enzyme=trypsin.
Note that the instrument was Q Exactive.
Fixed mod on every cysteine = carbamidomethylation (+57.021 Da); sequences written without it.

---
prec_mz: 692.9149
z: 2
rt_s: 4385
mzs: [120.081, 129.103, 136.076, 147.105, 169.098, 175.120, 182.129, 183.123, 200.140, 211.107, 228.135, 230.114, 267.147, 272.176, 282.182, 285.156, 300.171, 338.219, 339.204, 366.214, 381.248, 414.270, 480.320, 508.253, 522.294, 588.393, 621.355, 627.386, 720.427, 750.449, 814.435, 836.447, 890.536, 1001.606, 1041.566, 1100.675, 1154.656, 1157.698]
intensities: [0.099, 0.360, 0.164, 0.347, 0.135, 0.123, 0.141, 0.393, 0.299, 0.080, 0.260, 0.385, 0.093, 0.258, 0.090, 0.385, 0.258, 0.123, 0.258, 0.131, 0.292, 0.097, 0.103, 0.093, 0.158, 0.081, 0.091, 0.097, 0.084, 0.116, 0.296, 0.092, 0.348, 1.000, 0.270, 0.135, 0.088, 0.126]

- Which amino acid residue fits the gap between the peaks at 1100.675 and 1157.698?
  gap=57.023; residue=glycine (G); residue mass=57.021

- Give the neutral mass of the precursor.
  Applying (m/z − 1.00728) × 2 yields 1383.815 Da.

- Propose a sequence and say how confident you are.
  QVGVPAIVVFLN[+0.9840]K (prob. 95%)

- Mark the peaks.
  120.081	imm F
129.103	y1-H2O
200.140	a2
211.107	b2-NH3
228.135	b2
267.147	b3-H2O
282.182	int PAI
285.156	b3
366.214	b4-H2O
381.248	int VPAI
480.320	int PAIVV
522.294	y4
627.386	int PAIVVF
720.427	y6
1001.606	y9
1100.675	y10
1157.698	y11

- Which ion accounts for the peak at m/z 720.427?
  The peak at m/z 720.427 is the ion y6, which here means the last 6 residues (VVFLNK), charge 1+.